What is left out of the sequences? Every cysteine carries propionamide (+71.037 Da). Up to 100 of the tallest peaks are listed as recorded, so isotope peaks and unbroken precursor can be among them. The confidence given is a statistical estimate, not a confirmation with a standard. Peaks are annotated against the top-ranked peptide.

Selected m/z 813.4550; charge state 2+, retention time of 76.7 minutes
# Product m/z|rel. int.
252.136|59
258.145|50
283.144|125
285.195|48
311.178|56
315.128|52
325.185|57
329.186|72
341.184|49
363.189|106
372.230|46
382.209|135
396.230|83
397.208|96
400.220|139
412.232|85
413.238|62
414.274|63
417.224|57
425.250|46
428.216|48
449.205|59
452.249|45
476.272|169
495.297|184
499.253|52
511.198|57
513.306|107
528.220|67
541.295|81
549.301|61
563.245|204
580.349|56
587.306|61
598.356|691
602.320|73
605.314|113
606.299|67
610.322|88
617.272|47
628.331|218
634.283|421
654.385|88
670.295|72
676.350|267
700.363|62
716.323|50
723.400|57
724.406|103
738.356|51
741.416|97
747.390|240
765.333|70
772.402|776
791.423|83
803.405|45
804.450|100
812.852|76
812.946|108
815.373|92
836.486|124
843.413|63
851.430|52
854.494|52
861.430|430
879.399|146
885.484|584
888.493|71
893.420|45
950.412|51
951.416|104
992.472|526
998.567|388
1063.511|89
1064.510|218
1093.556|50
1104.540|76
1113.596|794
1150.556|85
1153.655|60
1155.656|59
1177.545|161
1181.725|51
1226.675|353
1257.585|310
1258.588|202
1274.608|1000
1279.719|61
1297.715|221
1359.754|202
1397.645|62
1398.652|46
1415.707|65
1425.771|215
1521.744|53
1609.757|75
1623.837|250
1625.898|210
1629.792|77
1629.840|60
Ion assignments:
414.274: y4+
598.356: y6+
772.402: y7+
885.484: y8+
998.567: y9+
1113.596: y10+
1226.675: y11+
1297.715: y12+
1425.771: y14+
258.145: b3+
329.186: b4+
400.220: b5+
513.306: b6+
628.331: b7+
741.416: b8+
854.494: b9+
580.349: y6-H2O+
1279.719: y12-H2O+
382.209: b5-H2O+
495.297: b6-H2O+
610.322: b7-H2O+
723.400: b8-H2O+
836.486: b9-H2O+
804.450: p-H2O++
1625.898: p+
413.238: int ALDI
452.249: int PSGPI
Sequence: TVGAALDILCPSGPIK (very strong)
Modifications: only the fixed ones
Monoisotopic mass: 1624.8858 Da
Backbone bonds with an ion: 10 of 15
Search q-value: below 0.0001
Source protein: Beta-galactosidase (GLB1, P16278)
Protein's organism: Homo sapiens
Measured neutral mass: 1624.895 Da

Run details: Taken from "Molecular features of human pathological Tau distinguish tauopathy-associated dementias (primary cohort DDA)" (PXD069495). The sample comes from Homo sapiens. Sample conditions: material: cerebral cortex; clinical group: chronic traumatic encephalopathy; extract: sarkosyl-insoluble fraction. Proteins were cut into peptides with trypsin. What were the spectra measured on? timsTOF Pro.